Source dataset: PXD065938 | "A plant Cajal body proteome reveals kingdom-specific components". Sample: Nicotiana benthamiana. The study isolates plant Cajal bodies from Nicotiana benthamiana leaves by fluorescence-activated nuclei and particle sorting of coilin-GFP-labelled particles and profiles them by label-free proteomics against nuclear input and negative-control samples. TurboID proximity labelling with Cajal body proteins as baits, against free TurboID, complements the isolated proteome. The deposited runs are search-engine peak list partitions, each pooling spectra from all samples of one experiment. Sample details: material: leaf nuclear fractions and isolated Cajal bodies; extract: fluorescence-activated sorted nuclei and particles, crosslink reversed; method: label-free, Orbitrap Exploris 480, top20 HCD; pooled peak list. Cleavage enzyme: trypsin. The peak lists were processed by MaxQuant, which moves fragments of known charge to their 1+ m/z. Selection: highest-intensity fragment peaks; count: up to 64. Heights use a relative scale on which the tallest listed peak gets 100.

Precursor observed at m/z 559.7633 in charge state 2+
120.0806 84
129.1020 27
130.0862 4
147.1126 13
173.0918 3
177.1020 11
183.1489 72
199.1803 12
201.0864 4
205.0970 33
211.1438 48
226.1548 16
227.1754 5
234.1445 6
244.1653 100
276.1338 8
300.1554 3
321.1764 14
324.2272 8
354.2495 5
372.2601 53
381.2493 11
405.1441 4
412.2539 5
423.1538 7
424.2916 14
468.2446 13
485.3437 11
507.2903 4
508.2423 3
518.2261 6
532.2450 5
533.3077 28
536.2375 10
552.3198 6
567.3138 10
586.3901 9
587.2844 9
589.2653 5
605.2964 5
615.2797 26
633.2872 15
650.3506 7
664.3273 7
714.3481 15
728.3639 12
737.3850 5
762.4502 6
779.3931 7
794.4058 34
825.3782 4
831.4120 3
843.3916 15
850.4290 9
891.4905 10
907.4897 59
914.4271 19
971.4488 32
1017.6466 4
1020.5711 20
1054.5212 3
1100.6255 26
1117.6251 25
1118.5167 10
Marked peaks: 120.0806 imm F; 205.0970 b2+; 971.4488 y9+; 129.1020 y1-H2O+; 914.4271 y8+; 714.3481 y6+; 843.3916 y7+; 321.1764 y3+; 147.1126 y1+; 468.2446 y4+; 177.1020 a2+; 1118.5167 precursor+; 567.3138 y5+; 587.2844 b6-CH4SO+; 850.4290 y8-CH4SO+; 276.1338 b3+; 650.3506 y6-CH4SO+; 779.3931 y7-CH4SO+; 234.1445 y2+; 405.1441 int GAEM(ox); 130.0862 y1-NH3+; 825.3782 y7-H2O+
Putative peptide: FGAEM(ox)VFSSK
Certainty: near certain
Mods: oxidation on M5; Monoisotopic mass: 1117.5114 Da; Precursor mass error: +0.6 ppm; Share of listed intensity explained: 33%; Backbone bonds with an ion: 9 of 9; Residues whose order the peaks leave open: none